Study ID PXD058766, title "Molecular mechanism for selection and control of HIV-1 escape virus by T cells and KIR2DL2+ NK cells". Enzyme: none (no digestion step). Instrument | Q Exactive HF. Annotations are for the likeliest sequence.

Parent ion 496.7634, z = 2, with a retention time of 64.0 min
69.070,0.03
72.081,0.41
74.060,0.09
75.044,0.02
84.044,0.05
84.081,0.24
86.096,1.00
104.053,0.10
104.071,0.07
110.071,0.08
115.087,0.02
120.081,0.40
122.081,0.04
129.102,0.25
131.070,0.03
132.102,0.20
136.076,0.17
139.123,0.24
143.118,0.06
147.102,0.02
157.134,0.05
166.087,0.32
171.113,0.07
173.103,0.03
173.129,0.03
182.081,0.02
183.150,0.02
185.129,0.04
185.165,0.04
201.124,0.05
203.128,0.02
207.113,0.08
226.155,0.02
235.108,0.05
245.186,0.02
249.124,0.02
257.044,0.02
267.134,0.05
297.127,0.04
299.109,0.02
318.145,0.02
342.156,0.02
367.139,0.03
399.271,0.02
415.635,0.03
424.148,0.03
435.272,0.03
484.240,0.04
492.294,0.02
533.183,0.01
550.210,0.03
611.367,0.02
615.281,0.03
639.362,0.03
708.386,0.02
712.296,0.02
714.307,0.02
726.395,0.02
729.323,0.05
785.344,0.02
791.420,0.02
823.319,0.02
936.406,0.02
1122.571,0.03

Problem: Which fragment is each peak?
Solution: 86.096 immonium L/I, 120.081 immonium F, 166.087 y1, 74.060 immonium T, 110.071 immonium H, 207.113 int. FS-CO, 235.108 int. FS, 157.134 a2, 267.134 y2, 185.129 b2, 639.362 b6, 435.272 b4, 726.395 b7, 708.386 b7-H2O, 611.367 a6, 492.294 b5, 342.156 int. HGF, 249.124 y2-H2O

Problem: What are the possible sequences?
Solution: LAIHGFSTF
Reliability: 99%

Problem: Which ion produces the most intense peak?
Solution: The peak at m/z 86.096 is the ion immonium L/I, which here means the immonium ion of leucine or isoleucine.

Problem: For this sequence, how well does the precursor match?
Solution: The m/z should be 496.7636 in theory, so the error is -0.5 ppm.

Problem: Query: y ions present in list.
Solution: y1 and y2.

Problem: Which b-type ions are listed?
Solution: b2, b4, b5, b6 and b7.